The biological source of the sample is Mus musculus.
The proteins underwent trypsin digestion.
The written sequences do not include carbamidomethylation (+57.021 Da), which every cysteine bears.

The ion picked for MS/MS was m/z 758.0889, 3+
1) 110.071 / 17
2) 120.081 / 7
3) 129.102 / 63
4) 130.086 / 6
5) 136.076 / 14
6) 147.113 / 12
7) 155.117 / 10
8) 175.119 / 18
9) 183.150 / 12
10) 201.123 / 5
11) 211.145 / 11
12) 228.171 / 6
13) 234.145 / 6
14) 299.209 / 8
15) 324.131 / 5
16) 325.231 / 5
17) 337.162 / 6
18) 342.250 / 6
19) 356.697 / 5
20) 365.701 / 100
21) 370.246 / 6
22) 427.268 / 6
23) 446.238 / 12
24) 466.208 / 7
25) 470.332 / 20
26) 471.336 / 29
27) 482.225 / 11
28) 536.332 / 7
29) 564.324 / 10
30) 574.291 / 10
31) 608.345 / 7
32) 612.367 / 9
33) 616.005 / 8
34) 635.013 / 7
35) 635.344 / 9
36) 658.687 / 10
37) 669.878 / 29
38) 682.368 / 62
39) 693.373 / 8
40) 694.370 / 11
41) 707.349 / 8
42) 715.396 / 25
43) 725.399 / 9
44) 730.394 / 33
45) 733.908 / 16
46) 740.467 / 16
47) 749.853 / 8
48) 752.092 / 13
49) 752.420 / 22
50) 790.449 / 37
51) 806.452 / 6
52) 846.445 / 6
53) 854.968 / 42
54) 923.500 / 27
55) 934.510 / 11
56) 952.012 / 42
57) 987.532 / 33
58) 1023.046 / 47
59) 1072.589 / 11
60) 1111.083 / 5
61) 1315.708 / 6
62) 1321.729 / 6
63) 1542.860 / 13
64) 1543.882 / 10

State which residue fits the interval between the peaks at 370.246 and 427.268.
Observed 57.022, residue mass 57.021, matched to glycine (G).

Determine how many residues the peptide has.
The peptide is 21 residues long.

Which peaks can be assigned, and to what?
y1 +R 175.119; y4 +PSS 446.238; y6 +QR 730.394; y6++ 365.701; y12++ 669.878; y13++ +Q 733.908; y14++ +L 790.449; y15++ +E 854.968; y16++ +H 923.500; y17++ +G 952.012; y18++ +A 987.532; y18+++ 658.687; y19++ +A 1023.046; y19+++ 682.368; y20++ +V 1072.589; y20+++ 715.396; b2 +KV 228.171; b3 +A 299.209; b4 +A 370.246; b5 +G 427.268; b6 +H 564.324; b7 +E 693.373; b8 +L 806.452; b9 +Q 934.510; b12++ +PLA 608.345; b15 +IVD 1542.860; y6-H2O++ 356.697; y12-NH3 1321.729; y13-NH3++ 725.399; y15-NH3++ 846.445; b2-NH3 211.145; a4 342.250; a6 536.332; parent-H2O+++ 752.092; parent-NH3+++ 752.420; internal GHE 324.131; internal AAGH 337.162; imm(H) 110.071

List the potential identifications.
KVAAGHELQPLAIVDQRPSSR (almost certain)